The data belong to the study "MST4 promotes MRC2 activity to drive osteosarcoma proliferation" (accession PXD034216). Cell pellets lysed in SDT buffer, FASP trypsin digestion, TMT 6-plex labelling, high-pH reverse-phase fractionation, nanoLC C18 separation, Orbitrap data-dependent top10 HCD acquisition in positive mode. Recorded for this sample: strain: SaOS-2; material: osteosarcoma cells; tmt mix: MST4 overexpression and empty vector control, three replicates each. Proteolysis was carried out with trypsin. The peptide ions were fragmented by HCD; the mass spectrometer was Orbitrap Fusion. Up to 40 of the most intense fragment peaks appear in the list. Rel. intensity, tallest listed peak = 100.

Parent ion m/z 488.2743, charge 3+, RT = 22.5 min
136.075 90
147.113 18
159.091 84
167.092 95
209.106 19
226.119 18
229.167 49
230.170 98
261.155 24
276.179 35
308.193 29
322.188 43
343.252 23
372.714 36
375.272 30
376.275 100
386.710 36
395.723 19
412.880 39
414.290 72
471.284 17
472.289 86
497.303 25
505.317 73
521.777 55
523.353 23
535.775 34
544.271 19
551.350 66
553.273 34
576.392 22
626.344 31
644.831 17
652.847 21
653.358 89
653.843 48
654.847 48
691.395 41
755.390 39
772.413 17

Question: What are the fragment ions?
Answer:
159.091 immonium W
230.170 whole tag
322.188 b3^2+
376.275 y1
386.710 b4^2+
497.303 b2-NH3
505.317 y2
544.271 b6^2+
626.344 b3-NH3
691.395 y3
755.390 b4-NH3
772.413 b4

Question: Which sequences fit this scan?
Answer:
  (tmt)-RQEEWEK(tmt) (firm, 99%)

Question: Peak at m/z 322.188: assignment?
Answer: m/z 322.188 is assigned as b3^2+, that is, the first 3 residues (RQE), charge 2+.

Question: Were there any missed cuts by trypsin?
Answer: 1, namely after R1.

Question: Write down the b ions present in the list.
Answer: b3, b4 and b6.